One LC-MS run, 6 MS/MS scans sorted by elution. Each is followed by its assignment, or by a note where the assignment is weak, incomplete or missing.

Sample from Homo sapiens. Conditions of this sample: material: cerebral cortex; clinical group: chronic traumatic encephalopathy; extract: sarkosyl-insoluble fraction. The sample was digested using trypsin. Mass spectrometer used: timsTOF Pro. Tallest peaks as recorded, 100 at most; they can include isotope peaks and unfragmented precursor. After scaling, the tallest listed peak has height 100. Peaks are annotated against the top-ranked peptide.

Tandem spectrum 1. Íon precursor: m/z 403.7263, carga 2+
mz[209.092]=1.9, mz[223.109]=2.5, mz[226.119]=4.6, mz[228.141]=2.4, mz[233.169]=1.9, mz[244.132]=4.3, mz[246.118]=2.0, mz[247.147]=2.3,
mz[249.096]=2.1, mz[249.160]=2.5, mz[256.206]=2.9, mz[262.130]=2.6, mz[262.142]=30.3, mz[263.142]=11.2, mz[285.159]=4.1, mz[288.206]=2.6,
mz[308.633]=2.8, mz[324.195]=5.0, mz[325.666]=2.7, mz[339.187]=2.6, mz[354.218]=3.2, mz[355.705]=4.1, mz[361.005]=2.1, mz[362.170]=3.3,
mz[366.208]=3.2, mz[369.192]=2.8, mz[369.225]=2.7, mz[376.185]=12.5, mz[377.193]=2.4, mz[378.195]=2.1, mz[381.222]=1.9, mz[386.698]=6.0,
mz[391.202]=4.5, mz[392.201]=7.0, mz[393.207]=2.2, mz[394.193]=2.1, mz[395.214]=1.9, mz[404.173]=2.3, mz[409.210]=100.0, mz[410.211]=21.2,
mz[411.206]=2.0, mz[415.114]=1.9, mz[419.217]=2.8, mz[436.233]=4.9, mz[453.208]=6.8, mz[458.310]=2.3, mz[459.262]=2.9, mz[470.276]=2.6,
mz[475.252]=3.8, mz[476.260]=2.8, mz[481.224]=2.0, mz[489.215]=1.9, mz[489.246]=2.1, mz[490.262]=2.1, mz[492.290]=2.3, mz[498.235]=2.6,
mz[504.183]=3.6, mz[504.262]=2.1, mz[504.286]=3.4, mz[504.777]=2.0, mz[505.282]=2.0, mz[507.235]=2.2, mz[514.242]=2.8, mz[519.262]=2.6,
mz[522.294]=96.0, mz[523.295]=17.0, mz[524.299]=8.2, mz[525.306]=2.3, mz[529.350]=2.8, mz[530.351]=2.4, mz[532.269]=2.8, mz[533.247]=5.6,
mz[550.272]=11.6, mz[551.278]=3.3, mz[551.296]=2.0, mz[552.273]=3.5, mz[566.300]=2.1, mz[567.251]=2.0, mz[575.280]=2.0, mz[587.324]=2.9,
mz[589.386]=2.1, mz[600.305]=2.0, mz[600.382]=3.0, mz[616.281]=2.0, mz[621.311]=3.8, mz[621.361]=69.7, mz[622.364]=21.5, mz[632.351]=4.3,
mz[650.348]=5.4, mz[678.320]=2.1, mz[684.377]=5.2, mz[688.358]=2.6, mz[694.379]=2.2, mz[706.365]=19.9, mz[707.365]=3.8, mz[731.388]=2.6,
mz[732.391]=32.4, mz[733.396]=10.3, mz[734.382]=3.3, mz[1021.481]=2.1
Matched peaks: 262.142 (y2 +DK) | 409.210 (y3 +F) | 522.294 (y4 +L) | 621.361 (y5 +V) | 285.159 (b3 +GQV) | 244.132 (y2-H2O) | 391.202 (y3-H2O) | 504.286 (y4-H2O) | 732.391 (y6-NH3) | 366.208 (y6-H2O++) | 381.222 (b4-NH3) | 395.214 (precursor-NH3++) | 410.211 (y3 13C) | 523.295 (y4 13C) | 524.299 (y4 13C2) | 525.306 (y4 13C3) | 622.364 (y5 13C) | 733.396 (y6-NH3 13C)
First choice: GQVLFDK 0.55 or something else 0.45

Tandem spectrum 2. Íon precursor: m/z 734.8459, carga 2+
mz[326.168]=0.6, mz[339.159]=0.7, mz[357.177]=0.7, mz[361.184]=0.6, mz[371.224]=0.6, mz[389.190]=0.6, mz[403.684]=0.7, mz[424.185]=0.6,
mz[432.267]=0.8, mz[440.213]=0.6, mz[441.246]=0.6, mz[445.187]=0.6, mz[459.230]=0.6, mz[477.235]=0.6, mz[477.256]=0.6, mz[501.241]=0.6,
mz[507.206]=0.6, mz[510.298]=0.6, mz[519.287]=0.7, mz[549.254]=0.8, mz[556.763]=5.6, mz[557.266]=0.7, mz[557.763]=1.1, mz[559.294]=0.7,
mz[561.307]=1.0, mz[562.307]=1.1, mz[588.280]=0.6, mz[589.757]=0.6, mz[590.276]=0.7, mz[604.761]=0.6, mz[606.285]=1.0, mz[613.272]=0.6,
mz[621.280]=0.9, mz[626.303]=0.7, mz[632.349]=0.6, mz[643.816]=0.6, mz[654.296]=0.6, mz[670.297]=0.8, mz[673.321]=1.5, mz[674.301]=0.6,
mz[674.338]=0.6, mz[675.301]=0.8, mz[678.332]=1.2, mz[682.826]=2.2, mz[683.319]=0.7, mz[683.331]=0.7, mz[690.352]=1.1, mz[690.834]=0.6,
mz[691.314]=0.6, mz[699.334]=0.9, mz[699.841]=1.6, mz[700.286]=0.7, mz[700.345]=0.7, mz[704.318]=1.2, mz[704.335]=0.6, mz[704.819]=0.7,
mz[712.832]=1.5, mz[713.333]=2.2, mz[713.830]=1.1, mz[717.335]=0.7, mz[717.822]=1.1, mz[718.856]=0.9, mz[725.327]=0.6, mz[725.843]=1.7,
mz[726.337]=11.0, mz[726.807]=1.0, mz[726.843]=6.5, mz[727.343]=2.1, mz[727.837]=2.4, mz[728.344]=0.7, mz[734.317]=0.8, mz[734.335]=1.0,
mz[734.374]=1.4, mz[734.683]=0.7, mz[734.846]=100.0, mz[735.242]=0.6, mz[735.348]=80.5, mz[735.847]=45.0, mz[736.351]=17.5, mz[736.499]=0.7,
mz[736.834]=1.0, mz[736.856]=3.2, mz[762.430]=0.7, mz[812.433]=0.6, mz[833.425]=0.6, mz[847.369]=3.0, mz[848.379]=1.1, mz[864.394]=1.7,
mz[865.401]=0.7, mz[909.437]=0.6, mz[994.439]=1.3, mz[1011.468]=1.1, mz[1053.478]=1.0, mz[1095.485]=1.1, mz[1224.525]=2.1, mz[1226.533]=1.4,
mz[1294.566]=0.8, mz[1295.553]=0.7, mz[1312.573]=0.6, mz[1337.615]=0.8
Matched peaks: 432.267 (y3 +TRR) | 561.307 (y4 +E) | 690.352 (y5 +E) | 864.394 (y6 +C(+71.04)) | 1011.468 (y7 +F) | 556.763 (y8++ +T) | 621.280 (y9++ +E) | 357.177 (b3 +NLE) | 1294.566 (b10) | 673.321 (y5-NH3) | 847.369 (y6-NH3) | 424.185 (y6-NH3++) | 994.439 (y7-NH3) | 1095.485 (y8-NH3) | 1224.525 (y9-NH3) | 1337.615 (y10-NH3) | 339.159 (b3-H2O) | 440.213 (b4-H2O) | 725.843 (precursor-H2O++) | 726.337 (precursor-NH3++) | 734.846 (precursor++) | 557.266 (y8++ 13C) | 726.843 (precursor-NH3++ 13C) | 727.343 (precursor-NH3++ 13C2) | 735.348 (precursor++ 13C) | 735.847 (precursor++ 13C2) | 736.351 (precursor++ 13C3) | 848.379 (y6-NH3 13C) | 865.401 (y6 13C)
First choice: NLETFC(+71.04)EETRR 0.99
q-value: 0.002

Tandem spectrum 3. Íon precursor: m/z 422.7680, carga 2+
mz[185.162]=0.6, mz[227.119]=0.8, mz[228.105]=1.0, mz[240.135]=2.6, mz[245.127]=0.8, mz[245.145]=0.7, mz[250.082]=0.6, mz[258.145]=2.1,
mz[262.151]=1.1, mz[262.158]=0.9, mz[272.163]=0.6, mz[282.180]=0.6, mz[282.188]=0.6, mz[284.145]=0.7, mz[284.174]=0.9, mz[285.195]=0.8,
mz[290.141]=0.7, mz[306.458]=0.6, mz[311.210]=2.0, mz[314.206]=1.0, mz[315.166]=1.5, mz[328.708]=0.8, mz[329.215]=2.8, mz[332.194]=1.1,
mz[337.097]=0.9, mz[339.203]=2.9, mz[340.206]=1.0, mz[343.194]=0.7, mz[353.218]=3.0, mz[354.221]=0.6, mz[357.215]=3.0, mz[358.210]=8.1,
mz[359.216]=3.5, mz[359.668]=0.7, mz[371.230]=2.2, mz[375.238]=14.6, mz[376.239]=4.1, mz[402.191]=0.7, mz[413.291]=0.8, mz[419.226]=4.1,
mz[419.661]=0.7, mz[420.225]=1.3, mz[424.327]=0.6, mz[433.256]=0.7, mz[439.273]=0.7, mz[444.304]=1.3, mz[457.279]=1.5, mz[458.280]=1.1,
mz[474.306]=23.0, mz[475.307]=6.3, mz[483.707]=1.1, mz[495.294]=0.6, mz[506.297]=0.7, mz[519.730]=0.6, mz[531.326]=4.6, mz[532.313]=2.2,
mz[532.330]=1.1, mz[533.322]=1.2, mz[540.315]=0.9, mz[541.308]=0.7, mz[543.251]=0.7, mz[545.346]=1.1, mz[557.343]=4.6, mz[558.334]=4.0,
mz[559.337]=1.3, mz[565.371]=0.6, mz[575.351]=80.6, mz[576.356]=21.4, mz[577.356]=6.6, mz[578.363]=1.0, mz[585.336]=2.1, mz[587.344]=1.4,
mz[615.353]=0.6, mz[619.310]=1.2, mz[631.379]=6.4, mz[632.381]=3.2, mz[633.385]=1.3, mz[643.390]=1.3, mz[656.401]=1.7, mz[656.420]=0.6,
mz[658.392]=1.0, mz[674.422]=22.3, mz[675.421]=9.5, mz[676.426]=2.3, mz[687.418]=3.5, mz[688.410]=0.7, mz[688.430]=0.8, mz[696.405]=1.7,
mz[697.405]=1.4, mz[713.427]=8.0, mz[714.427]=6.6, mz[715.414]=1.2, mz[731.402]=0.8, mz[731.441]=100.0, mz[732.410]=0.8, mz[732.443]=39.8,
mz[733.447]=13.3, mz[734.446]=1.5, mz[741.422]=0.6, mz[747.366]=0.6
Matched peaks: 262.151 (y2 +SR) | 375.238 (y3 +L) | 474.306 (y4 +V) | 575.351 (y5 +T) | 674.422 (y6 +V) | 731.441 (y7 +G) | 371.230 (b4) | 245.127 (y2-NH3) | 358.210 (y3-NH3) | 457.279 (y4-NH3) | 557.343 (y5-H2O) | 558.334 (y5-NH3) | 656.401 (y6-H2O) | 328.708 (y6-H2O++) | 713.427 (y7-H2O) | 357.215 (y7-H2O++) | 353.218 (b4-H2O) | 565.371 (b6-H2O) | 240.135 (int GVT-H2O) | 258.145 (int GVT) | 314.206 (int TVL) | 354.221 (b4-H2O 13C) | 359.216 (y3-NH3 13C) | 376.239 (y3 13C) | 475.307 (y4 13C) | 559.337 (y5-NH3 13C) | 576.356 (y5 13C) | 577.356 (y5 13C2) | 578.363 (y5 13C3) | 675.421 (y6 13C) | 676.426 (y6 13C2) | 714.427 (y7-H2O 13C) | 732.443 (y7 13C) | 733.447 (y7 13C2) | 734.446 (y7 13C3)
First choice: IGVTVLSR 0.80 or LGVTVLSR 0.20

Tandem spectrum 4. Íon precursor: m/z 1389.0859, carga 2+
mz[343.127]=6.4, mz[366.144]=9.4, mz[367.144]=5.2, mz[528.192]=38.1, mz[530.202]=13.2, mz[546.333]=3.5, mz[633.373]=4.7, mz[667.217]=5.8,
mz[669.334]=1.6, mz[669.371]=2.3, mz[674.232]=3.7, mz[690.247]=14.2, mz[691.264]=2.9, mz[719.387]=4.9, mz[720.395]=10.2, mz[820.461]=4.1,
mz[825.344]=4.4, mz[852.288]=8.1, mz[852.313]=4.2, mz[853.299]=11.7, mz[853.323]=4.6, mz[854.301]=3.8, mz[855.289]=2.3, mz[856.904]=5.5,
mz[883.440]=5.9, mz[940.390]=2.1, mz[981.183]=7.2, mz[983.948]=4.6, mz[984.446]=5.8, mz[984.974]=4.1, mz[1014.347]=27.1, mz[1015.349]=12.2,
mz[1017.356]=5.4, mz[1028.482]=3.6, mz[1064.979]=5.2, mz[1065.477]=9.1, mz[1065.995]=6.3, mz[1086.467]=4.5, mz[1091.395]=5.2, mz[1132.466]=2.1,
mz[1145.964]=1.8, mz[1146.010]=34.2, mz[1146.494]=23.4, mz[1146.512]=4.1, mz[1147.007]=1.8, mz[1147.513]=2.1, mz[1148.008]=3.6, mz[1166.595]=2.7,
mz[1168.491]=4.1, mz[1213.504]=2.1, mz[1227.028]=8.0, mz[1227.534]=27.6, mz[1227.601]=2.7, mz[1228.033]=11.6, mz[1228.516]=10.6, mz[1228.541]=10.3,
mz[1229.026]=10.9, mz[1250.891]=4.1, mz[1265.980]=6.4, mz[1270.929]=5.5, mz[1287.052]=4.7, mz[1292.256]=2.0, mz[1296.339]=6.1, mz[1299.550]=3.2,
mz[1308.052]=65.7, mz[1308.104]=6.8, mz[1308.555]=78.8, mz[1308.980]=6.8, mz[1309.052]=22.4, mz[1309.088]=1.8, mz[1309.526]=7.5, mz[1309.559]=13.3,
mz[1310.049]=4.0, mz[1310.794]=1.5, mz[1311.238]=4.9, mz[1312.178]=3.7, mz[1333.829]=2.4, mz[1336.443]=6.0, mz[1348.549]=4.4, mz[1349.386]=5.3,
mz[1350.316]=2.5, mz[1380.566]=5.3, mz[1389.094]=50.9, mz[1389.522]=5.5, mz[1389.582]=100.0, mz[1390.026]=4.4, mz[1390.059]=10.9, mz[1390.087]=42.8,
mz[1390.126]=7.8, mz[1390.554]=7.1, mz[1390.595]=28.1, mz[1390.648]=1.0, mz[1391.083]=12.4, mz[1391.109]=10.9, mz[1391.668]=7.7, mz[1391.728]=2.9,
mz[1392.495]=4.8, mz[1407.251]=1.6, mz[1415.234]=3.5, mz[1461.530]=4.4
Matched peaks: no assignments
First choice: unknown

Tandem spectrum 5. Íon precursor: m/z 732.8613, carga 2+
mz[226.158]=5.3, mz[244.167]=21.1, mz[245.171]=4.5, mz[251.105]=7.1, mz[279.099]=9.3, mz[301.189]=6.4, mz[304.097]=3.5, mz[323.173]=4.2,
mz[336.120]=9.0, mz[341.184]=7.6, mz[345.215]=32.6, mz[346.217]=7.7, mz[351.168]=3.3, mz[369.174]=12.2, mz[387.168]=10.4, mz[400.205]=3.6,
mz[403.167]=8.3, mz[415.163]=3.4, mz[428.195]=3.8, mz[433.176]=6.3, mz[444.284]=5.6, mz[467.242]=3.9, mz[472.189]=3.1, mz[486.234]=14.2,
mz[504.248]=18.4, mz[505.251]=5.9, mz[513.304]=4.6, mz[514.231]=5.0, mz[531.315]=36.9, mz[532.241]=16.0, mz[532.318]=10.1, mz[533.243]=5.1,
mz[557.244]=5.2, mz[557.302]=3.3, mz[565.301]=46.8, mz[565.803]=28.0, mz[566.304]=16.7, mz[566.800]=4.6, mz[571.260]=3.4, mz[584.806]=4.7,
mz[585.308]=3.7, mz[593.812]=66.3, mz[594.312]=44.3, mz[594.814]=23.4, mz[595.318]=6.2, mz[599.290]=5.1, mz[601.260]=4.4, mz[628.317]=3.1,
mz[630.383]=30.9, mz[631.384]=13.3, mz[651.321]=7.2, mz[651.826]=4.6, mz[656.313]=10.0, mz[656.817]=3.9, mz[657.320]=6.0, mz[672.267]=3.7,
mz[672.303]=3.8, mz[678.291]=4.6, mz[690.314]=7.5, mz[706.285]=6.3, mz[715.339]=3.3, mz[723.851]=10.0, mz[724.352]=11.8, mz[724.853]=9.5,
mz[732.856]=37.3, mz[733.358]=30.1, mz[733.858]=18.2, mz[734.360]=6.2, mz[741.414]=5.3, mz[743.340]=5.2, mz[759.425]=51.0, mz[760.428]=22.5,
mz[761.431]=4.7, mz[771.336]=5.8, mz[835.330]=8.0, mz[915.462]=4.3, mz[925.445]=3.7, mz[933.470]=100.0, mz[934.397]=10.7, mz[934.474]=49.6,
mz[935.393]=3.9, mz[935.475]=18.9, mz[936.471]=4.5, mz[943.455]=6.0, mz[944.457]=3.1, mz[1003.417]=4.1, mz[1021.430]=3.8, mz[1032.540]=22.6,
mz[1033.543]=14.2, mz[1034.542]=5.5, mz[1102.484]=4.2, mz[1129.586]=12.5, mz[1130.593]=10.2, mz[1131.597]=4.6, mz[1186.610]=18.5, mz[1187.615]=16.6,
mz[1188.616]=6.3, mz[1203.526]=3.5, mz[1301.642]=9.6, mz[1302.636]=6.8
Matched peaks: no assignments
First choice: no reliable match

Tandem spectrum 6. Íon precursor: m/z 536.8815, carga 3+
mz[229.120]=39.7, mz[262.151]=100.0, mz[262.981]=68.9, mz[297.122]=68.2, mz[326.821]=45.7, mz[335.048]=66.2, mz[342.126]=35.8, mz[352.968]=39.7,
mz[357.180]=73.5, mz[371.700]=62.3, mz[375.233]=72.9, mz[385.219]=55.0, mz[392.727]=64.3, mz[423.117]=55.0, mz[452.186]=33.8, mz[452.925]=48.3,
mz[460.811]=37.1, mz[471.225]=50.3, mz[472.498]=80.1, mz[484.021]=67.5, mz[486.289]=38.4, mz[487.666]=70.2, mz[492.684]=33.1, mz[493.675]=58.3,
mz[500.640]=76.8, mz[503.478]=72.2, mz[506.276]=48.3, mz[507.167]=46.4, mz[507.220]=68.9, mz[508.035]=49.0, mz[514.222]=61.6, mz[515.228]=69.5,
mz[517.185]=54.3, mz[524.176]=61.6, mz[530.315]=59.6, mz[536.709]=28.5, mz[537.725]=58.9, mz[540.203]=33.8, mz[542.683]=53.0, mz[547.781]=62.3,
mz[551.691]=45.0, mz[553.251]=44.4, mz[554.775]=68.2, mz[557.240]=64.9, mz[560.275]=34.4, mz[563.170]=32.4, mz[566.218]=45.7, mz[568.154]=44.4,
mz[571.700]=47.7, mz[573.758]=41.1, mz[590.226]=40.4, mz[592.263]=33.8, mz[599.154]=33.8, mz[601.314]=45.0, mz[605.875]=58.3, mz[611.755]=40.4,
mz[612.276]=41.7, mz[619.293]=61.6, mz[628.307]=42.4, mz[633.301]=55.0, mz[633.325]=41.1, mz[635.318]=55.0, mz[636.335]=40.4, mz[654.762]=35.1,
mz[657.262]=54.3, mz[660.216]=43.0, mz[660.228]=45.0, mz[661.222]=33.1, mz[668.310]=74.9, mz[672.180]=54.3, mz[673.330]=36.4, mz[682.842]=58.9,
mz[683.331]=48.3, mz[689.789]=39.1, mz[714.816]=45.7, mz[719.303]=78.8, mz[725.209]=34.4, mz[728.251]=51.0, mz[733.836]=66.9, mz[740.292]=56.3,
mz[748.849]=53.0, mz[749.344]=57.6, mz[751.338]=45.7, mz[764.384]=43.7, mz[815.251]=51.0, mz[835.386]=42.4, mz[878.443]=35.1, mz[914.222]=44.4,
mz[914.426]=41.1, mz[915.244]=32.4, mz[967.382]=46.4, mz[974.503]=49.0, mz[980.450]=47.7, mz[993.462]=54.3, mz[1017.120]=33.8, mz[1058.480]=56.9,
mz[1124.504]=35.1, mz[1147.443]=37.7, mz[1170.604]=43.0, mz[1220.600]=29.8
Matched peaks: no assignments
First choice: unassigned